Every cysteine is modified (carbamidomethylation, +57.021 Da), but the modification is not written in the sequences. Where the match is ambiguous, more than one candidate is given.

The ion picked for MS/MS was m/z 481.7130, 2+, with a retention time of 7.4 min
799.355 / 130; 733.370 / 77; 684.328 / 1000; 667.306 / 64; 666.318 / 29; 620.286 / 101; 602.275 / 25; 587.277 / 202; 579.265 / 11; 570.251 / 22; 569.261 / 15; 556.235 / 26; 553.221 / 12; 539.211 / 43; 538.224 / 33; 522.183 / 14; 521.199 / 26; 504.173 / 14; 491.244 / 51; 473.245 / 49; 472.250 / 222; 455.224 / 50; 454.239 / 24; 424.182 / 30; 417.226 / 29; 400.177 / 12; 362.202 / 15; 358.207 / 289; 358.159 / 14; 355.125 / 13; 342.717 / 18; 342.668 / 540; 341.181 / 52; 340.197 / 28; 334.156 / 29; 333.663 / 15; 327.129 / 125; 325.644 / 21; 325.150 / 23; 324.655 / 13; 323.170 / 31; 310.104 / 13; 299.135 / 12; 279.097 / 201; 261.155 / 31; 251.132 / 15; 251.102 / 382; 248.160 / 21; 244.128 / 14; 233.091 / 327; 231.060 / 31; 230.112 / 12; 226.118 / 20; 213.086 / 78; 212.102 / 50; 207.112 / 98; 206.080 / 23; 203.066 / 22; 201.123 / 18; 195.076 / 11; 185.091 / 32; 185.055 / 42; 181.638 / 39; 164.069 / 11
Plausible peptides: {"YDPDNPNK": "99%"}
Mods: none
Chemical formula: C41H59N11O16
Precursor error: -2.8 ppm
Explained intensity: 73%
Bonds covered: 6 of 7
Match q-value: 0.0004
Order not fixed by the main ion series: N7-K8
Fragment annotation: {"185.091": "internal DP-28", "212.102": "internal NP", "213.086": "internal DP", "244.128": "y2-17", "251.102": "a2", "261.155": "y2", "279.097": "b2", "327.129": "internal PDN", "333.663": "y6-18^2+", "334.156": "y6-17^2+", "340.197": "y3-18", "341.181": "y3-17", "342.668": "y6^2+", "358.207": "y3", "400.177": "y7^2+", "424.182": "internal PDNP", "454.239": "y4-18", "455.224": "y4-17", "472.250": "y4", "538.224": "internal PDNPN", "569.261": "y5-18", "570.251": "y5-17", "587.277": "y5", "666.318": "y6-18", "667.306": "y6-17", "684.328": "y6", "799.355": "y7"}

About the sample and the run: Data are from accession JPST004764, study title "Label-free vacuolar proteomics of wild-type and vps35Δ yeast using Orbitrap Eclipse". Organism(s): Saccharomyces cerevisiae. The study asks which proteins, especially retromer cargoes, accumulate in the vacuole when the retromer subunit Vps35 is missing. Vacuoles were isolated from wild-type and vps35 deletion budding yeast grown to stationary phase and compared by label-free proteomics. Peptides were produced with trypsin as the protease. Instrument: Orbitrap Eclipse; fragmentation: HCD.